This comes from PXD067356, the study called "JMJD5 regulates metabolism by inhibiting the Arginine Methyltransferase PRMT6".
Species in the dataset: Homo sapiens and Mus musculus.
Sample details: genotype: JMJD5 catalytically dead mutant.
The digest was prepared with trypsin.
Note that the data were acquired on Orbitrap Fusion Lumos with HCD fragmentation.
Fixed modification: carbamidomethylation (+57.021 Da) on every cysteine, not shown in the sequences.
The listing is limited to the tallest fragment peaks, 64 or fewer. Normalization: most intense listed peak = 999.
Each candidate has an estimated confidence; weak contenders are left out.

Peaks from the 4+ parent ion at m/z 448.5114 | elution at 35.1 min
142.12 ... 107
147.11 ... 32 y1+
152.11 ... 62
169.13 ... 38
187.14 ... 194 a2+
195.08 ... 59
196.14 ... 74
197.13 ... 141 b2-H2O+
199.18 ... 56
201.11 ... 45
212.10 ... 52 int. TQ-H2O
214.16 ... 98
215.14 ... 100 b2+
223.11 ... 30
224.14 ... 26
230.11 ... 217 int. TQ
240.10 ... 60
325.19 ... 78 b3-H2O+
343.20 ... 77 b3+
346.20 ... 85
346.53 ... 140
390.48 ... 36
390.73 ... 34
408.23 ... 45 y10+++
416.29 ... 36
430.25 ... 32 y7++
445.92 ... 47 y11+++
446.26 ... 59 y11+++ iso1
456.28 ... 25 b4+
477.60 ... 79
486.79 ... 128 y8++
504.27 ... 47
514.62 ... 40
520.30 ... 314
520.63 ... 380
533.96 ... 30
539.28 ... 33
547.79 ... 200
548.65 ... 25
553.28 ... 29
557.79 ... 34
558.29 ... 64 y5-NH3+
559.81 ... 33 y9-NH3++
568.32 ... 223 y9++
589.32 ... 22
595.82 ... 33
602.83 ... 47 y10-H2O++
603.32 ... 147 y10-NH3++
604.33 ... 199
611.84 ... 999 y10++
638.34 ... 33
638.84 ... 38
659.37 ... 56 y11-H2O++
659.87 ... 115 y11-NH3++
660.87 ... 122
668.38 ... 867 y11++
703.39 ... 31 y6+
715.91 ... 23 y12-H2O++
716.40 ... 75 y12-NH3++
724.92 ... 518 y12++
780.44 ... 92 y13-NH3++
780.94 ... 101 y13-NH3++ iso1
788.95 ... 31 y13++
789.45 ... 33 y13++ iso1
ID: LTQILSYLRQGTRNK (0.99)
Calculated monoisotopic mass: 1790.0163 Da
Matched intensity: 64%
Bond coverage: 9 of 14